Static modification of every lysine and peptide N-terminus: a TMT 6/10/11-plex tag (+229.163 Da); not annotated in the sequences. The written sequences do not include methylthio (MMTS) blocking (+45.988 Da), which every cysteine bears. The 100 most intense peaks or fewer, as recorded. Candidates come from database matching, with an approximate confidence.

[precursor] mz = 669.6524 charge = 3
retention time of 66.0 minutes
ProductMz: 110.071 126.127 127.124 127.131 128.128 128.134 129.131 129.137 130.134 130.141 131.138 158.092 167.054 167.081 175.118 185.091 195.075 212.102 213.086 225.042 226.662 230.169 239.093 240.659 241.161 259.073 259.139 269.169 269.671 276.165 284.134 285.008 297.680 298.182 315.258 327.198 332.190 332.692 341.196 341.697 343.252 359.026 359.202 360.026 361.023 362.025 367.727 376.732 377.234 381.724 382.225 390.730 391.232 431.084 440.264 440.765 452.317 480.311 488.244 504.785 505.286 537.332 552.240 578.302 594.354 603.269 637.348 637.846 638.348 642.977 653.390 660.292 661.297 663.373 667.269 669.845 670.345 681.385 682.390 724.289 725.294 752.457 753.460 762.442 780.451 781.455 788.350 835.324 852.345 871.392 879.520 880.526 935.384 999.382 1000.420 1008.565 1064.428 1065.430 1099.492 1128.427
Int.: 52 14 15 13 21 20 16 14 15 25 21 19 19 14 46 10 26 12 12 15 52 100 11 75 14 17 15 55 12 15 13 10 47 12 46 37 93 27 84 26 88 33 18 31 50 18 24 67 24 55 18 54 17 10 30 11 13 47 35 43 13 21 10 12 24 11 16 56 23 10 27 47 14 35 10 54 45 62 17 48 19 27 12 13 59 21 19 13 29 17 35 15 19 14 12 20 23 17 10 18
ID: IHGGSVVEM[+15.9949]QGDEM[+15.9949]TR
How sure: confident
Alternative assignments: none in contention
Monoisotopic mass: 2005.9400 Da | Source protein: Isocitrate dehydrogenase [NADP] cytoplasmic (Idh1, P41562) | Position in protein: 5-20 | Order taken from the database: none
Peaks accounted for: y1 = 175.118 | y2 = 276.165 | y3^2+ = 212.102 | y4 = 552.240 | y5 = 667.269 | y6 = 724.289 | y7 = 852.345 | y8 = 999.382 | y9 = 1128.427 | b1 = 343.252 | b2 = 480.311 | b2^2+ = 240.659 | b3 = 537.332 | b3^2+ = 269.169 | b4 = 594.354 | b4^2+ = 297.680 | b5 = 681.385 | b5^2+ = 341.196 | b6 = 780.451 | b6^2+ = 390.730 | b7 = 879.520 | b7^2+ = 440.264 | b8 = 1008.565 | b8^2+ = 504.785 | b9^2+ = 578.302 | y1-NH3 = 158.092 | y2-NH3 = 259.139 | y3-CH4SO = 359.202 | y4-CH4SO = 488.244 | y5-CH4SO = 603.269 | y6-CH4SO = 660.292 | y7-CH4SO = 788.350 | y7-NH3 = 835.324 | y8-CH4SO = 935.384 | y9-CH4SO = 1064.428 | b5-H2O = 663.373 | b5-H2O^2+ = 332.190 | b6-H2O = 762.442 | b6-H2O^2+ = 381.724 | a1 = 315.258 | a2 = 452.317 | a5 = 653.390 | a6 = 752.457 | immonium H = 110.071 | intact tag = 230.169 | reporter ion = 126.127 | reporter ion = 127.124 | reporter ion = 127.131 | reporter ion = 128.128 | reporter ion = 128.134 | reporter ion = 129.131 | reporter ion = 129.137 | reporter ion = 130.134 | reporter ion = 130.141 | reporter ion = 131.138 | b2^2+ isotope = 241.161 | b3^2+ isotope = 269.671 | b4^2+ isotope = 298.182 | b5-H2O^2+ isotope = 332.692 | b5^2+ isotope = 341.697 | b6-H2O^2+ isotope = 382.225 | b6^2+ isotope = 391.232 | b7^2+ isotope = 440.765 | b8^2+ isotope = 505.286 | y6-CH4SO isotope = 661.297 | b5 isotope = 682.390 | y6 isotope = 725.294 | a6 isotope = 753.460 | b6 isotope = 781.455 | b7 isotope = 880.526 | y9-CH4SO isotope = 1065.430

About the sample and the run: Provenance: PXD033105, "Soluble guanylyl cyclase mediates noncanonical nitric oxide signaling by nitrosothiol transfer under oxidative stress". Organisms in this study: Mus musculus and Rattus norvegicus. Proteolysis: trypsin. Acquisition was done on Q Exactive HF.